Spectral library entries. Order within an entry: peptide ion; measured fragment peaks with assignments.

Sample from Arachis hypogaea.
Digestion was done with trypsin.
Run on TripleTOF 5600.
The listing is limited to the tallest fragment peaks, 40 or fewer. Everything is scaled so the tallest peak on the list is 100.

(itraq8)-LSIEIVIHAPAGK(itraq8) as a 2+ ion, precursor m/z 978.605
138.054 6.9
141.096 7.5
143.102 8.1
145.109 9.1
163.111 6.5
201.181 14.6
219.193 14.5
221.191 5.9
305.208 15.2 <cleaved tag>
369.211 5.9
376.244 7.0
404.275 7.7
418.293 18.9 <b1>
418.311 7.0
434.252 7.0 <y6-NH3++>
451.310 25.3 <y1>
451.334 7.0
505.323 6.4 <b2>
519.301 6.4
562.302 5.8
618.411 9.1 <b3>
676.398 7.8
676.435 25.8 <y4>
747.452 18.8 <b4>
747.477 12.9 <y5>
860.529 15.4 <b5>
884.517 9.6 <y6>
884.547 7.0
946.981 8.6
959.601 17.7 <b6>
959.642 6.5
1072.664 5.9 <b7>
1209.786 8.1
1280.782 9.1 <b9>
1418.852 8.6
1619.440 7.7
1737.016 6.7
1938.221 6.6
1953.968 30.7
1955.092 100.0
Reliability: 99%

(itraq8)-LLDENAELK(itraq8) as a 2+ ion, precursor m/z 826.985
110.072 8.9
138.057 8.8
141.099 9.0
143.098 8.9
145.098 11.3
159.098 13.8
160.083 11.4
163.099 9.1
175.120 12.1
201.178 27.5
203.188 9.7
204.087 13.8
219.191 23.5
221.189 9.9
259.092 10.5
305.203 13.2
323.219 9.9
418.294 26.6 <b1>
451.302 22.6
451.321 17.1 <y1>
553.261 8.2
564.409 9.7 <y2>
647.444 19.7
775.442 13.4 <b4>
815.426 12.3
875.506 8.2
889.499 12.9 <b5>
960.530 8.2 <b6>
1007.571 13.1 <y6>
1090.565 9.0
1122.636 9.6
1235.668 11.2 <y8>
1346.677 10.7
1348.770 14.6
1349.756 11.5
1634.922 14.0
1650.968 30.9
1651.055 15.4
1651.882 30.9
1652.999 100.0
Reliability: 99%

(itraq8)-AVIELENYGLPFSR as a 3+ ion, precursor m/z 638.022
102.056 7.6 <imm(E)>
136.076 31.8 <imm(Y)>
143.101 7.5
145.105 7.9
175.119 17.2 <y1>
215.139 10.7 <int. IE-CO>
217.135 22.4
219.193 6.5
243.133 14.9 <int. IE>
245.128 21.4 <y2-NH3>
250.121 6.3 <int. NY-CO>
262.153 7.3 <y2>
278.114 6.4 <int. NY>
332.165 9.1 <int. PFS>
348.249 6.3 <a1>
376.249 97.6 <b1>
409.222 8.9 <y3>
447.318 12.8 <a2>
475.319 100.0 <b2>
489.242 18.4 <y4-NH3>
489.261 10.8
491.266 6.3
506.275 70.5 <y4>
538.353 7.2
588.400 48.0 <b3>
589.396 7.2
604.361 7.0
619.359 9.6 <y5>
676.382 72.1 <y6>
717.424 35.6
717.443 58.2 <b4>
717.462 19.0
830.511 7.0
830.539 7.0 <b5>
839.452 20.1 <y7>
861.459 7.0
953.466 13.0
953.497 14.7 <y8>
959.579 6.7 <b6>
1082.538 8.5 <y9>
Reliability: 99%

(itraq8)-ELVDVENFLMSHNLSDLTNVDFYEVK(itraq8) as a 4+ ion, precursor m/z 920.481
136.075 30.6 <imm(Y)>
143.100 14.0
201.184 35.8
219.191 31.2
305.209 13.9
329.146 13.9 <int. NVD>
331.128 12.6
434.254 19.3 <b1>
451.315 100.0 <y1>
525.252 14.3
550.370 27.7
550.394 27.8 <y2>
579.332 28.8
661.420 12.6 <y3-H2O>
679.419 13.3
679.438 19.6 <y3>
761.407 16.1
761.434 15.6 <b4>
792.407 12.7
822.406 19.0
842.479 26.0
842.506 17.9 <y4>
860.529 14.3
905.518 30.6
905.546 23.8
916.954 13.3 <b13++>
973.497 16.7 <b14++>
989.550 18.4 <b6>
989.596 16.1
1018.599 16.2
1036.543 23.1
1074.538 27.1 <b16++>
1103.569 13.3
1103.607 15.6 <b7>
1104.592 22.3 <y6>
1172.588 14.1 <b18-H2O++>
1199.631 14.0
1250.673 13.8 <b8>
2260.138 19.1
2691.331 16.5
Reliability: 98%